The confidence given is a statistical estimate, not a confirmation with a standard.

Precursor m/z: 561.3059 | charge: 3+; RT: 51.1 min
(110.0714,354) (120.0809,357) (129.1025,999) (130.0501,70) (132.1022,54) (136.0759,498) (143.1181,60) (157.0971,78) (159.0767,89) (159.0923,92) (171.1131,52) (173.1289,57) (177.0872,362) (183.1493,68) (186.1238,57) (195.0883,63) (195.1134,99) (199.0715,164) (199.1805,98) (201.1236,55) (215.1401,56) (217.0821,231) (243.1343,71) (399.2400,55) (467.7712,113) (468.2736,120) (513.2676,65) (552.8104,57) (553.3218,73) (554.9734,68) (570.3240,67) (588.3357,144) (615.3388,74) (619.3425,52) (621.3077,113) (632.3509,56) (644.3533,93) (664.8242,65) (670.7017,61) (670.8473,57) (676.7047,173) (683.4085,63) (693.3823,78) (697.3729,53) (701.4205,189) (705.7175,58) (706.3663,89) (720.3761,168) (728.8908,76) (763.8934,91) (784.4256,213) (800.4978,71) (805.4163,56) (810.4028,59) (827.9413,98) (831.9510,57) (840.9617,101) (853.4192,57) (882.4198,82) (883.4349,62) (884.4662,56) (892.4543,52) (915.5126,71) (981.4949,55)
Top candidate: KVVSSSIVDKYIGESA
Probability correct: 90%
Could also be: none close
Error: +1.5 ppm
Matched intensity: 22%
Bond coverage: 5 of 15
Protein's organism: Homo sapiens
Measured neutral mass: 1680.896 Da
Peaks accounted for:
(110.0714,354)(?) (120.0809,357)(?) (129.1025,999)(?) (130.0501,70)(?) (132.1022,54)(?) (136.0759,498)(Y immonium) (143.1181,60)(?) (157.0971,78)(?) (159.0767,89)(y2-H2O) (159.0923,92)(?) (171.1131,52)(?) (173.1289,57)(?) (177.0872,362)(y2) (183.1493,68)(?) (186.1238,57)(?) (195.0883,63)(?) (195.1134,99)(?) (199.0715,164)(?) (199.1805,98)(?) (201.1236,55)(?) (215.1401,56)(?) (217.0821,231)(?) (243.1343,71)(?) (399.2400,55)(?) (467.7712,113)(?) (468.2736,120)(?) (513.2676,65)(?) (552.8104,57)(?) (553.3218,73)(?) (554.9734,68)(?) (570.3240,67)(b6-H2O) (588.3357,144)(b6) (615.3388,74)(?) (619.3425,52)(?) (621.3077,113)(?) (632.3509,56)(?) (644.3533,93)(?) (664.8242,65)(?) (670.7017,61)(?) (670.8473,57)(?) (676.7047,173)(?) (683.4085,63)(b7-H2O) (693.3823,78)(?) (697.3729,53)(?) (701.4205,189)(b7) (705.7175,58)(?) (706.3663,89)(?) (720.3761,168)(?) (728.8908,76)(?) (763.8934,91)(?) (784.4256,213)(?) (800.4978,71)(b8) (805.4163,56)(?) (810.4028,59)(?) (827.9413,98)(?) (831.9510,57)(?) (840.9617,101)(?) (853.4192,57)(?) (882.4198,82)(y8) (883.4349,62)(?) (884.4662,56)(?) (892.4543,52)(?) (915.5126,71)(b9) (981.4949,55)(y9)

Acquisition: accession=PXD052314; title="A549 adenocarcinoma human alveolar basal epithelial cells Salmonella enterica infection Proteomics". The study covers Escherichia coli and Homo sapiens. The sample: strain: A549; material: cells. No enzymatic digestion preceded the measurement of these peptides. Setup: Orbitrap Exploris 480, HCD.